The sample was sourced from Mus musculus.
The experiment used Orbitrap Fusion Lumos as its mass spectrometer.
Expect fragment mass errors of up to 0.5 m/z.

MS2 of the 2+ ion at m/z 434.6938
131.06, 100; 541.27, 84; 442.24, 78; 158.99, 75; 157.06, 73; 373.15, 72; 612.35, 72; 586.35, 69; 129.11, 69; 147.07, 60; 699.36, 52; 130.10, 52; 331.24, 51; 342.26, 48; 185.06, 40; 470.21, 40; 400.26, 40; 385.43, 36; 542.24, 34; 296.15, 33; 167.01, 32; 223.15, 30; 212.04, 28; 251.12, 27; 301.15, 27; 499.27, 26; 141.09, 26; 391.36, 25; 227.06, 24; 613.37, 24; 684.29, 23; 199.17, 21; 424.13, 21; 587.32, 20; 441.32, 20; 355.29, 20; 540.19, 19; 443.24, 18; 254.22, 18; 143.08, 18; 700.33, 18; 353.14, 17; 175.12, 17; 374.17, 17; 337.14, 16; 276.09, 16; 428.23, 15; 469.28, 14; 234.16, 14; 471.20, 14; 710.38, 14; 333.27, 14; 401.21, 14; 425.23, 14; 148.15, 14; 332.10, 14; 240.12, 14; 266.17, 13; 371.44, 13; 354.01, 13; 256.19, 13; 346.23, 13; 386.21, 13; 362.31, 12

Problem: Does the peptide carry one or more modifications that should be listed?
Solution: Yes. The peptide carries the following: phosphorylation on S5.

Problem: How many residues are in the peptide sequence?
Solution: Number of residues: 8.

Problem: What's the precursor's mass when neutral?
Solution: The m/z less the proton mass (1.00728), all multiplied by 2, is 867.373 Da.

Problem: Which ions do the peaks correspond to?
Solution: y1-H2O (129.11), a2 (131.06), b2-H2O (141.09), y1 (147.07), b2 (158.99), b3-H2O (212.04), y2 (276.09), y3 (373.15), y3 isotope (374.17), p-H3PO4^2 (385.43), y4-H3PO4 (442.24), y4-H3PO4 isotope (443.24), y4 (540.19), y5-H3PO4 (541.27), y5-H3PO4 isotope (542.24), y6-H3PO4 (612.35), y6-H3PO4 isotope (613.37), y7-H3PO4 (699.36), y7-H3PO4 isotope (700.33), y6 (710.38)

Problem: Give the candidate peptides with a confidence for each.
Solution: ASAVS[+79.9663]PEK (99%)

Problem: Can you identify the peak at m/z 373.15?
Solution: For m/z 373.15, the assignment is y3: the last 3 residues (PEK), charge 1+.